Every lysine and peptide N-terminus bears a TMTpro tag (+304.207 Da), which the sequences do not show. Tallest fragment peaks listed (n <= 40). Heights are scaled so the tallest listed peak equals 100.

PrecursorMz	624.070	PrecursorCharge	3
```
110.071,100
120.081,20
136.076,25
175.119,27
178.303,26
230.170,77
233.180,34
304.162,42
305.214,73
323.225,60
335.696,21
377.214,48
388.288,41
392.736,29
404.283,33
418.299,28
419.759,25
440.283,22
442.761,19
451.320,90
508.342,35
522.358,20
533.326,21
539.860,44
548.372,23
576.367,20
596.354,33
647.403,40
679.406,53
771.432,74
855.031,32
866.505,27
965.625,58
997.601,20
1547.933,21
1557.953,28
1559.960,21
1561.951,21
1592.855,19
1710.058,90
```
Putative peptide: IKDLLGNGK
Confidence: 0.99
Also possible: none
Molecular formula: C66[13C]21H151N15[15N]6O22
Theoretical neutral mass: 1869.1869 Da
Explained intensity: 25%
Backbone bonds with an ion: 6 of 8
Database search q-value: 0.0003
Observed mass: 1869.188 Da
Residues the ladder does not order: K2-D3, G6-N7
Identified fragments:
305.21: intact tag
418.30: b1
451.32: y1
508.34: y2
539.86: b4²⁺
679.41: y4
965.63: b3

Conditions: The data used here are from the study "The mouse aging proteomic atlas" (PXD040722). Taxon: Mus musculus. Recorded for this sample: strain: C57BL/6J; genotype: wild type; mixed in run: ages 6, 15, 24 and 30 months. Peptides were generated by digestion with trypsin. MS/MS acquired on Orbitrap Fusion Lumos.